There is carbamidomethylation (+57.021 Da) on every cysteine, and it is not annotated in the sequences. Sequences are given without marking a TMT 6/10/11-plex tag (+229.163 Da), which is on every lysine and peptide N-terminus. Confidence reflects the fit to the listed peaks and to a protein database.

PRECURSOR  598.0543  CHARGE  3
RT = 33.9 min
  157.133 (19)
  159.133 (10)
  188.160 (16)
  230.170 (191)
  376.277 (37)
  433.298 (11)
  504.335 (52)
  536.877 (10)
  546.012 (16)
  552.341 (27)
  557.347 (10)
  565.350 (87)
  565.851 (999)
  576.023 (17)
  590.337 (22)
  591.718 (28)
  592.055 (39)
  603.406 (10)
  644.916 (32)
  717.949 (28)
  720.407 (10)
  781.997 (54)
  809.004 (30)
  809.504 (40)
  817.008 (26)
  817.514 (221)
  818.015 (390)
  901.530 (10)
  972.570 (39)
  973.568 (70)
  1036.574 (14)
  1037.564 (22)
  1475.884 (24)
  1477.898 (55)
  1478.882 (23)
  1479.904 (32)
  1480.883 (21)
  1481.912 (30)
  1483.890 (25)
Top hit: AKGKSEAGK
Confidence: 90%
PTMs: only the fixed ones
Precursor error: +1.2 ppm
Matched intensity: 14%
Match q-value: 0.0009
Organism: Mus musculus
Precursor neutral mass: 1791.141 Da
Ions assigned: 230.170 cleaved tag, 376.277 y1, 433.298 y2, 504.335 y3, 536.877 b4^2+, 592.055 parent-H2O^3+, 644.916 b6^2+, 720.407 y5

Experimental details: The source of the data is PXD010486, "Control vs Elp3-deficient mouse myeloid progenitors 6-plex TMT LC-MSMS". Organism: Mus musculus. Conditions of this sample: material: bone marrow myeloid progenitor cells (Lineage- Sca1- Kit+); genotypes mixed: control (Elp3 floxed) and Elp3-deficient (Elp3 floxed vav-iCre), 3 each. Digestion protease: trypsin. Acquisition instrument: Q Exactive.